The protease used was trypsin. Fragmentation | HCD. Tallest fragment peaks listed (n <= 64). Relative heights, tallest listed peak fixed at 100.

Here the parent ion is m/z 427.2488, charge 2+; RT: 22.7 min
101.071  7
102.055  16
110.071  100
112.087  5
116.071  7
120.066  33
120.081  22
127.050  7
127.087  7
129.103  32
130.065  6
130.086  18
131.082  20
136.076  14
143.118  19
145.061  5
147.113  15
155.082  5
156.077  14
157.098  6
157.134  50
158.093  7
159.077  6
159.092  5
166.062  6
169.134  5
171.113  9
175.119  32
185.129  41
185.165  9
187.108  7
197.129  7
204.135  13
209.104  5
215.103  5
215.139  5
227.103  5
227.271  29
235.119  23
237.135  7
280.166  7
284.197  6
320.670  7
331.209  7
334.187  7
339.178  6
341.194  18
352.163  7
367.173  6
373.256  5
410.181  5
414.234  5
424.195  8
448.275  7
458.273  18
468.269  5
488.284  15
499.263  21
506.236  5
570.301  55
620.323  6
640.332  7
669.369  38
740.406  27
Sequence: LAVAGTHGK (65%) / IAVAGTHGK (35%)
Mass alone cannot separate the I and L versions.
Neutral mass: 852.483 Da
Peak assignments (first sequence): immonium H (110.07); y1-H2O (129.10); y1-NH3 (130.09); internal GT-CO (131.08); internal AV-CO (143.12); y1 (147.11); a2 (157.13); internal GT (159.08); internal AV (171.11); b2 (185.13); y2-NH3 (187.11); y2 (204.14); b3 (284.20); y3 (341.19); internal AGTH (367.17); y5 (499.26); y6 (570.30); y7 (669.37); y8 (740.41)